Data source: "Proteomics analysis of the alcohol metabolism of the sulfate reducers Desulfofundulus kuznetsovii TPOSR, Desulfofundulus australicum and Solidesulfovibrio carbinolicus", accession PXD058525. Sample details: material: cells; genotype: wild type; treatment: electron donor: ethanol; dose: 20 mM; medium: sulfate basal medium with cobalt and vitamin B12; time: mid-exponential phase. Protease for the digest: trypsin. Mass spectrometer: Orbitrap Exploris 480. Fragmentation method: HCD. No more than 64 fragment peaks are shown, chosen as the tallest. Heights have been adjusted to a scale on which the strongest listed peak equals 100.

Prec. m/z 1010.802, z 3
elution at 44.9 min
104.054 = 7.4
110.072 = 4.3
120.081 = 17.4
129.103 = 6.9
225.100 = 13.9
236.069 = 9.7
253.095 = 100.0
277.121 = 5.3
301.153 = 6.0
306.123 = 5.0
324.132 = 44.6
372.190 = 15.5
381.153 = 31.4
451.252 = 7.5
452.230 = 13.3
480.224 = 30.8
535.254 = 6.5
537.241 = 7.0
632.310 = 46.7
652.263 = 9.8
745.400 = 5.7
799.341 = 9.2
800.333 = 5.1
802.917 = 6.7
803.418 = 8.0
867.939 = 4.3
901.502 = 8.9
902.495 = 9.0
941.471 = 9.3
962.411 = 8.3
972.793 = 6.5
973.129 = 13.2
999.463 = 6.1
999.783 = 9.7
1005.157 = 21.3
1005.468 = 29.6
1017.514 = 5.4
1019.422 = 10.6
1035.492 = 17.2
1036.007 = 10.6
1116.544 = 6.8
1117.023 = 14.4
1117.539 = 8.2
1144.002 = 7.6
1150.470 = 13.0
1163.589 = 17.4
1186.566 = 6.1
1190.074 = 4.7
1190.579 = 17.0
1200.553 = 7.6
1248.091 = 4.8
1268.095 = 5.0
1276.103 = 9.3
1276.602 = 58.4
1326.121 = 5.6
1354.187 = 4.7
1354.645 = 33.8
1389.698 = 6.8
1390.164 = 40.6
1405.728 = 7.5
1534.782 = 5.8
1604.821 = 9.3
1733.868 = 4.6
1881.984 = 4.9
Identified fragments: 301.153 y3+ +D[Dehydrated]GK | 372.190 y4+ +A | 535.254 y5+ +Y | 632.310 y6+ +P | 745.400 y7+ +I | 901.502 y8+ +R | 451.252 y8++ | 1163.589 y10+ +FD | 1405.728 y12+ +EI | 1604.821 y14+ +AQ | 802.917 y14++ | 1733.868 y15+ +E | 1116.544 y19++ | 1190.074 y20++ +F | 1276.103 y22++ +GD | 253.095 b2+ +DH | 324.132 b3+ +A | 381.153 b4+ +G | 480.224 b5+ +V | 537.241 b6+ +G | 652.263 b7+ +D | 799.341 b8+ +F | 962.411 b9+ +Y | 1019.422 b10+ +G | 1150.470 b11+ +M | 129.103 y1-H2O+ | 306.123 b3-H2O+ | 225.100 a2+ | 452.230 a5+ | 277.121 internal FE | 104.054 imm(M) | 110.072 imm(H) | 120.081 imm(F) | 803.418 y14++ isotope
Match: DHAGVGDFYGMFEAQEIFDRIPYAD[Dehydrated]GK
ID confidence: 85%
Calculated mass: 3029.3654 Da | Intensity explained: 57% | Measured neutral mass: 3029.384 Da | Stretches of unproven order: D1-H2, A14-Q15, E16-I17, F18-D19, D25-K27